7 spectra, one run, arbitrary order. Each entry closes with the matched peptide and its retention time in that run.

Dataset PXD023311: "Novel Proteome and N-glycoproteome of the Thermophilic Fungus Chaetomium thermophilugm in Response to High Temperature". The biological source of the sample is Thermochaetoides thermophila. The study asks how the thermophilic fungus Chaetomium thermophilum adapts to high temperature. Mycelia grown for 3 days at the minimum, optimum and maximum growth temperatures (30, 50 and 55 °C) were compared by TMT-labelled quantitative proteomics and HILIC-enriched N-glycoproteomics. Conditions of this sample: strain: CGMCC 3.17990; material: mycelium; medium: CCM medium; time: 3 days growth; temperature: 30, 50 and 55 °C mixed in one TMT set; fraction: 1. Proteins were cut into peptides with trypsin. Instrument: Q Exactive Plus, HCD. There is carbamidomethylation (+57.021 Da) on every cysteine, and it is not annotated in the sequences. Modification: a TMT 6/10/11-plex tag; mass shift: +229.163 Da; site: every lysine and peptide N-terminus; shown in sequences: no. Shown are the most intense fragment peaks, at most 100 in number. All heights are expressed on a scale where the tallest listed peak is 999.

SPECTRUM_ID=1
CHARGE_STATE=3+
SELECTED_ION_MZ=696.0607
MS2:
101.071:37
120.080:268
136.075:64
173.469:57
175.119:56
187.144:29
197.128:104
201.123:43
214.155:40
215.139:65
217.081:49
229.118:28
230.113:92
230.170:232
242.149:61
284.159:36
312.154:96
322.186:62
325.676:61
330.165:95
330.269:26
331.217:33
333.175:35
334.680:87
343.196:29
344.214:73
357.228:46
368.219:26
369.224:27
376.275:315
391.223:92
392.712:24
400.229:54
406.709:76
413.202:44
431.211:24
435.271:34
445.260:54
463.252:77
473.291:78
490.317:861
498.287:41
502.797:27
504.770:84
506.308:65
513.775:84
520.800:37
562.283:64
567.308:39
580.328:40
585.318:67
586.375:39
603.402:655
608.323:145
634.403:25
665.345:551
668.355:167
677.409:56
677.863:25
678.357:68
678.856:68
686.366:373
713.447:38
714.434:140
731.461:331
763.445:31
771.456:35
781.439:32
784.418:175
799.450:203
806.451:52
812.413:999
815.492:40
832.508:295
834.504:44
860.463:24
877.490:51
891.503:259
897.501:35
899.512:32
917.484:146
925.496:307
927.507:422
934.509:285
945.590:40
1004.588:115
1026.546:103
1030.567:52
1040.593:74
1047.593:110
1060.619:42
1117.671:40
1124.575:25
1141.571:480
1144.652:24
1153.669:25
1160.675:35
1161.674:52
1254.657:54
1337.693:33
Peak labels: y1 (376.275), y2 (490.317), y3 (603.402), y4 (731.461), y5 (832.508), y6 (945.590), y7 (1060.619), y8 (1161.674), b1 (331.217), b3 (445.260), b4 (608.323), b5 (665.345), b6 (812.413), b7 (925.496), b8 (1026.546), b9 (1141.571), b10 (1254.657), y3-NH3 (586.375), y4-H2O (713.447), y4-NH3 (714.434), b11-H2O (1337.693), a4 (580.328), a6 (784.418), a7 (897.501), int(LT-CO) (187.144), int(LT-H2O) (197.128), int(DL-CO) (201.123), int(QL-CO) (214.155), int(LT) (215.139), int(TD) (217.081), int(DL) (229.118), int(TQ) (230.113), int(QL) (242.149), int(LTD-H2O) (312.154), int(LTD) (330.165), int(LTQ) (343.196), int(TDLT) (431.211), imm(Q) (101.071), imm(F) (120.080), imm(Y) (136.075), intact tag (230.170)
Match: TGGYGFLTDLTQLNK (confidence 0.90)
Eluted at 33.0 min

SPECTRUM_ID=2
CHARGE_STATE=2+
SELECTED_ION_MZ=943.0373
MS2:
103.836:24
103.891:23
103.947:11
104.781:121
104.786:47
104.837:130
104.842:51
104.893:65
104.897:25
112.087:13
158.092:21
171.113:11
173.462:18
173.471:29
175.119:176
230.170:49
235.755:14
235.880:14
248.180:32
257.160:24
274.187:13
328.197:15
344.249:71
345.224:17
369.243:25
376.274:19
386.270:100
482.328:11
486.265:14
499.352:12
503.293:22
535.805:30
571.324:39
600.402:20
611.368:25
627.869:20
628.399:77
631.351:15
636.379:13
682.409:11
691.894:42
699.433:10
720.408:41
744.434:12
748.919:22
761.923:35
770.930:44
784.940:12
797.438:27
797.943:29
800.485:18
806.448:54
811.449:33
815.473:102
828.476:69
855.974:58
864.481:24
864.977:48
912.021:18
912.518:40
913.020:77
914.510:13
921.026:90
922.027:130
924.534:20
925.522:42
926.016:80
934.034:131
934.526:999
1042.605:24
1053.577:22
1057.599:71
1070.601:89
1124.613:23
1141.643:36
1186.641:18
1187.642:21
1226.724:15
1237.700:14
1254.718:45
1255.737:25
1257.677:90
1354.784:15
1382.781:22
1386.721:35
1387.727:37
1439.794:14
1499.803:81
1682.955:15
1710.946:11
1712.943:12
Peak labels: y1 (175.119), y2 (274.187), y3 (345.224), y5 (503.293), y6 (631.351), y7 (744.434), y8 (815.473), y10 (1057.599), y11 (1186.641), y12 (1257.677), y13 (1386.721), y14 (1499.803), b1 (386.270), b2 (499.352), b3 (628.399), b4 (699.433), b5 (828.476), b7 (1070.601), b7(2+) (535.805), b8 (1141.643), b8(2+) (571.324), b9 (1254.718), b9(2+) (627.869), b10 (1382.781), b10(2+) (691.894), b11 (1439.794), b11(2+) (720.408), b12(2+) (770.930), b13(2+) (806.448), b14 (1710.946), b14(2+) (855.974), y1-NH3 (158.092), y2-NH3 (257.160), y3-NH3 (328.197), y5-NH3 (486.265), b2-NH3 (482.328), b3-NH3 (611.368), b4-NH3 (682.409), b5-NH3 (811.449), b6-NH3 (924.534), b7-NH3 (1053.577), b8-NH3 (1124.613), b9-NH3 (1237.700), b12-H2O(2+) (761.923), b13-H2O(2+) (797.438), a3 (600.402), a5 (800.485), a7 (1042.605), a9 (1226.724), a10 (1354.784), a14 (1682.955), parent-H2O(2+) (934.034), parent-NH3(2+) (934.526), int(AV) (171.113), imm(R-NH3) (112.087), intact tag (230.170), b13-H2O(2+)+i (797.943), y11+i (1187.642), y13+i (1387.727)
Match: RLEAELEALQGTAVR (confidence 0.99)
Eluted at 25.7 min

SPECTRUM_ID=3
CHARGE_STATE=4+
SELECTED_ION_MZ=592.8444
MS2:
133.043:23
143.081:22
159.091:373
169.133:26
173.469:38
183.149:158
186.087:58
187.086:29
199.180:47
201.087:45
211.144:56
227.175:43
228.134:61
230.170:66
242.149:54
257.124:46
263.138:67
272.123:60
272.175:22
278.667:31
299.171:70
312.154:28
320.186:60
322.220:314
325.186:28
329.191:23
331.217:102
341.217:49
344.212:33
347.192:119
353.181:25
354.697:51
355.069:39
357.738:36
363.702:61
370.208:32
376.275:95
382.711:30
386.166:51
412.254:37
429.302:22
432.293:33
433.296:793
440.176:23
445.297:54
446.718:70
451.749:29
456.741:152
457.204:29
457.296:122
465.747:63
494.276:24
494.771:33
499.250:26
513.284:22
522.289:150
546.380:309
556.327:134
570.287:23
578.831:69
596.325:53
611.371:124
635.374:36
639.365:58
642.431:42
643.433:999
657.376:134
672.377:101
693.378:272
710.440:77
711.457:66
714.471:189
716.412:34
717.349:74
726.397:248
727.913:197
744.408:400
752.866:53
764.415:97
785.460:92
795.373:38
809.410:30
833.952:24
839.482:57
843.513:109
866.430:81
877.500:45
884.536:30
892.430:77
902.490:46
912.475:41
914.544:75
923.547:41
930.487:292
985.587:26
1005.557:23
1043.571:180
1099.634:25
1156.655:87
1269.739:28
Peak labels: y1 (376.275), y2 (433.296), y3 (546.380), y4 (643.433), y4(2+) (322.220), y5 (714.471), y5(2+) (357.738), y6 (843.513), y7 (914.544), y8 (985.587), y9 (1099.634), b1 (331.217), b3 (556.327), b4 (657.376), b5 (744.408), b6 (930.487), b7 (1043.571), b8 (1156.655), b9 (1269.739), b4-H2O (639.365), b5-H2O (726.397), b6-H2O (912.475), a5 (716.412), a6 (902.490), int(AA) (143.081), int(PI-CO) (183.149), int(NA) (186.087), int(LL-CO) (199.180), int(AE) (201.087), int(PI) (211.144), int(LL) (227.175), int(LN) (228.134), int(NAA) (257.124), int(AAE) (272.123), int(LNA) (299.171), int(LLN) (341.217), int(LNAA) (370.208), int(NAAE) (386.166), int(LLNA) (412.254), imm(W) (159.091), intact tag (230.170)
Match: TPQTSWLLLNAAEAPIGK (confidence 0.99)
Eluted at 33.1 min

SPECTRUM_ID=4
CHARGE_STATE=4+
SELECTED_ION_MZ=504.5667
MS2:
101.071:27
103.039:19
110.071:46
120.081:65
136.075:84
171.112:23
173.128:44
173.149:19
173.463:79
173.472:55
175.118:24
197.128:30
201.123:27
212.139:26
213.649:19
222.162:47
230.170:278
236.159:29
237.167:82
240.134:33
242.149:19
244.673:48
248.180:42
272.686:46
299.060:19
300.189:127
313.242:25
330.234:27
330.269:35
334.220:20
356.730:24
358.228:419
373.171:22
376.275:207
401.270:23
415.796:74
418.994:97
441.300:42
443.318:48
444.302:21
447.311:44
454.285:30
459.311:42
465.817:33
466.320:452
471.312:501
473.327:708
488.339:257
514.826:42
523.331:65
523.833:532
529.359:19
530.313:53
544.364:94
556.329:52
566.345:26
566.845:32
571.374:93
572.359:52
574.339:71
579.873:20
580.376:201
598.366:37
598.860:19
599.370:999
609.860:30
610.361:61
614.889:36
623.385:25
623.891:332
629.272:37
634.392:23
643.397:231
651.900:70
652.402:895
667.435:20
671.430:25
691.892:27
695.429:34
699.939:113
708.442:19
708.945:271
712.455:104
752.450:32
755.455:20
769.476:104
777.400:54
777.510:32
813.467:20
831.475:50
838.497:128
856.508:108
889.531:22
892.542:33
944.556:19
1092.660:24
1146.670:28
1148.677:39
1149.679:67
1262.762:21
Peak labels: y1 (376.275), y2 (473.327), y2(2+) (237.167), y3(2+) (415.796), y4(2+) (466.320), y5(2+) (523.833), y6(2+) (580.376), y7(2+) (623.891), y8(2+) (652.402), y9(2+) (708.945), b1 (358.228), b2 (471.312), b3 (599.370), b4 (712.455), b5 (769.476), b6 (856.508), y5-H2O(2+) (514.826), y7-H2O(2+) (614.889), y8-H2O(2+) (643.397), y9-H2O(2+) (699.939), b2-NH3 (454.285), b4-NH3 (695.429), b5-NH3 (752.450), b6-H2O (838.497), a1 (330.234), a2 (443.318), a3 (571.374), int(IG) (171.112), int(SL-CO) (173.128), int(SL) (201.123), int(LQ) (242.149), int(GSLD) (373.171), int(TK-H2O) (441.300), int(TK) (459.311), int(DTK-H2O) (556.329), int(DTK) (574.339), imm(Q) (101.071), intact tag (230.170)
Match: QLQIGSLDTKPK (confidence 0.99)
Eluted at 20.5 min

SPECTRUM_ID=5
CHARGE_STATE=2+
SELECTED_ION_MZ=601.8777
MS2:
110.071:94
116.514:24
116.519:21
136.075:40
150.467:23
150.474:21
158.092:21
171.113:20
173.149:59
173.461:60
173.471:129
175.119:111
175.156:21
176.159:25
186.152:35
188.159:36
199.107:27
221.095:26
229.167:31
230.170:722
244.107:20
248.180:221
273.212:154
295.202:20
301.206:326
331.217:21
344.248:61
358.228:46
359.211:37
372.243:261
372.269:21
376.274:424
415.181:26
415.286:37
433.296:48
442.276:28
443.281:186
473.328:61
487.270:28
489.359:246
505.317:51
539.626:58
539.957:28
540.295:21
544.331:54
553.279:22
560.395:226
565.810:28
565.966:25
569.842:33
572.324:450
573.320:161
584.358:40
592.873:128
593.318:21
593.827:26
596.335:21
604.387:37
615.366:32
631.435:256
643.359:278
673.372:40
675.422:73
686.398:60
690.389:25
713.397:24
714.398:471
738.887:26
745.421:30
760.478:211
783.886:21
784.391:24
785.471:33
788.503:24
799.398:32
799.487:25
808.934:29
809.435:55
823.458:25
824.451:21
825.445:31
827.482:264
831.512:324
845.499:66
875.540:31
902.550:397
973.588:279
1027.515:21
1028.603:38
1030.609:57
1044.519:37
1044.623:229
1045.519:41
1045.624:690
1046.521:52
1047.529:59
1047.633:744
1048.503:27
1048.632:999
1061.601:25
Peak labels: y1 (376.274), y2 (489.359), y3 (560.395), y4 (631.435), y5 (760.478), y6 (831.512), y7 (902.550), b1 (301.206), b2 (372.243), b3 (443.281), b4 (572.324), b5 (643.359), b6 (714.398), b7 (827.482), a1 (273.212), a2 (344.248), a3 (415.286), a4 (544.331), a5 (615.366), a6 (686.398), a7 (799.487), parent-H2O(2+) (592.873), intact tag (230.170)
Match: AAAEAALK (confidence 0.99)
Eluted at 14.9 min

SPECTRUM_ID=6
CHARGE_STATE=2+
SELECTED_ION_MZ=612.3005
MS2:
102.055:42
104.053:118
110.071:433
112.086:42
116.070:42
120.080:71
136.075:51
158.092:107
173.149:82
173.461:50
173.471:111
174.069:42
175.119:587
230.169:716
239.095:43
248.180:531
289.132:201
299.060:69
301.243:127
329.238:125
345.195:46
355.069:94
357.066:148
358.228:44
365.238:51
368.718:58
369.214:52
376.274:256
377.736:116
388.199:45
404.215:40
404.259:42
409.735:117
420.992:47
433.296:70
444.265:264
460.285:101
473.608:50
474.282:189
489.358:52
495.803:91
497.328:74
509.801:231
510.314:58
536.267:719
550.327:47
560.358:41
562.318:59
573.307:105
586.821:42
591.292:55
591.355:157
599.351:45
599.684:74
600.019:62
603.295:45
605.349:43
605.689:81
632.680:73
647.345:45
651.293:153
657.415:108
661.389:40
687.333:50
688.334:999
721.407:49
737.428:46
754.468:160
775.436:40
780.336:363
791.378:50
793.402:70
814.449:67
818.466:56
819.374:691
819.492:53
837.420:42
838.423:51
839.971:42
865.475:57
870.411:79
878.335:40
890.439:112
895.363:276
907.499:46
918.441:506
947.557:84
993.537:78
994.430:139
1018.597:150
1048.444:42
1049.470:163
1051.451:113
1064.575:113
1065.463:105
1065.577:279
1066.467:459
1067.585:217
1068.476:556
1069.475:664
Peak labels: y1 (175.119), y4 (536.267), y5 (651.293), y6 (780.336), y7 (895.363), b1 (329.238), b2 (444.265), b3 (573.307), b4 (688.334), b5 (819.374), b6 (918.441), y1-NH3 (158.092), y2-NH3 (289.132), y3-NH3 (388.199), y7-NH3 (878.335), a1 (301.243), a5 (791.378), parent-H2O(2+) (603.295), imm(E) (102.055), imm(M) (104.053), imm(R-NH3) (112.086), intact tag (230.169)
Match: VDEDMVMR (confidence 0.99)
Eluted at 18.0 min

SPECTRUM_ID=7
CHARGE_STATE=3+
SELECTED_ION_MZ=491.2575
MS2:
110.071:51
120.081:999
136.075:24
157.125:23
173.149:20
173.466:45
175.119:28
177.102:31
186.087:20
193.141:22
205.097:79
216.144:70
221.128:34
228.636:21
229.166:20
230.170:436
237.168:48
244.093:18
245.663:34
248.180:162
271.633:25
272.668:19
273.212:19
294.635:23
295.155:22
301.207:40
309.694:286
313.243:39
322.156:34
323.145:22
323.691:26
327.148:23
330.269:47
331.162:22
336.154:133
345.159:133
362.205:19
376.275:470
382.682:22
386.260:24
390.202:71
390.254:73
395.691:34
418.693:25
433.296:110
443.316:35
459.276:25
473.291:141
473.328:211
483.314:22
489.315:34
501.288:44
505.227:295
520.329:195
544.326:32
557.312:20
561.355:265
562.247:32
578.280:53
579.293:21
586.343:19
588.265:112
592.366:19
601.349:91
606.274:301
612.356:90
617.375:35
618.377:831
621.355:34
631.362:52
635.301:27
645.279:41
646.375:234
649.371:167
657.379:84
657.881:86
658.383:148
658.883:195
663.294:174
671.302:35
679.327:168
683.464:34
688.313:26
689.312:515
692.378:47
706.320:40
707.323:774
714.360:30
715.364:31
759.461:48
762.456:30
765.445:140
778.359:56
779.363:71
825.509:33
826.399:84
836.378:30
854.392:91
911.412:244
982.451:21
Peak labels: y1 (376.275), y2(2+) (245.663), y3 (561.355), y4 (618.377), y4(2+) (309.694), y5 (765.445), b1 (390.202), b2 (505.227), b3 (606.274), b4 (707.323), b5 (854.392), b6 (911.412), b7 (982.451), y2-NH3 (473.291), y3-NH3 (544.326), y3-NH3(2+) (272.668), y4-NH3 (601.349), b3-H2O (588.265), b4-H2O (689.312), b5-H2O (836.378), a1 (362.205), a3 (578.280), a4 (679.327), a5 (826.399), int(FG-CO) (177.102), int(AN) (186.087), int(FG) (205.097), imm(F) (120.081), intact tag (230.170)
Match: CDTTFGANK (confidence 0.99)
Eluted at 14.5 min